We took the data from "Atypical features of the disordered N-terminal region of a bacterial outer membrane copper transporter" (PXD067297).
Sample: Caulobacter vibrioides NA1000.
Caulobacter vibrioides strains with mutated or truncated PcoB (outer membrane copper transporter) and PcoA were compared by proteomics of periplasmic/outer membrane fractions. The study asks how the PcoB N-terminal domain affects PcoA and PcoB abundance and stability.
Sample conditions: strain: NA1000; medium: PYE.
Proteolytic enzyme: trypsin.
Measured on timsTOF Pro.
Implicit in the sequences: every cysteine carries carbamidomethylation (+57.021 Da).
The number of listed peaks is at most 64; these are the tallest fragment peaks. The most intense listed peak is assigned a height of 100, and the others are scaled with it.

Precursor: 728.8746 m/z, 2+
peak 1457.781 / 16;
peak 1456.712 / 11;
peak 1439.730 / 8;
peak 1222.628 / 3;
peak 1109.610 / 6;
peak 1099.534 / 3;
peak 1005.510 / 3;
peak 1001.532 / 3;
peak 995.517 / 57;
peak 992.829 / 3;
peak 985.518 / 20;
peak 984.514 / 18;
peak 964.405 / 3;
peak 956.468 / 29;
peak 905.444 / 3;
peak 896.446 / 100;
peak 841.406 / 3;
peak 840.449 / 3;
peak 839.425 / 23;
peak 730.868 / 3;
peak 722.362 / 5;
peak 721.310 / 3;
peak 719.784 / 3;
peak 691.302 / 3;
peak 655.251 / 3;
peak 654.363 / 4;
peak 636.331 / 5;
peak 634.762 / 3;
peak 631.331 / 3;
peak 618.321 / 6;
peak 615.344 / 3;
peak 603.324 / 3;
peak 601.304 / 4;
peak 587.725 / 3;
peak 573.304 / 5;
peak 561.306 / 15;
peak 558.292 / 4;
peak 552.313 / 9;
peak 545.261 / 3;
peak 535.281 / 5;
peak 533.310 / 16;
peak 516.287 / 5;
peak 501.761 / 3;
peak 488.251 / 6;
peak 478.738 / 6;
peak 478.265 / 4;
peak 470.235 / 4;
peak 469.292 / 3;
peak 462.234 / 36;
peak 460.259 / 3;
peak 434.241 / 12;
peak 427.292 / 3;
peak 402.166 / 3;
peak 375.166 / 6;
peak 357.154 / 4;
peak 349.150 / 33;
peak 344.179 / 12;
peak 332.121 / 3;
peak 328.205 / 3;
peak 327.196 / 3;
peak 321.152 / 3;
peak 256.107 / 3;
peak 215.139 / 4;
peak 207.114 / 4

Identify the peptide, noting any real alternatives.
* AYNLVGGETLTYR [0.99]

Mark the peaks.
ion	m/z
a2	207.11
internal TL	215.14
a3	321.15
b3-NH3	332.12
internal ETL	344.18
b3	349.15
a4	434.24
b4	462.23
a5	533.31
y4-NH3	535.28
y4	552.31
b5	561.31
b6-NH3	601.30
b6	618.32
y5-NH3	636.33
y7	839.43
y8	896.45
b9	905.44
y9	995.52
y11	1222.63

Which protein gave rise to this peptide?
NADH-ubiquinone oxidoreductase (CCNA_03538, A0A0H3CF78), residues 202 to 214.

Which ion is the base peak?
That's y8 at m/z 896.446, in other words the last 8 residues (GGETLTYR), charge 1+.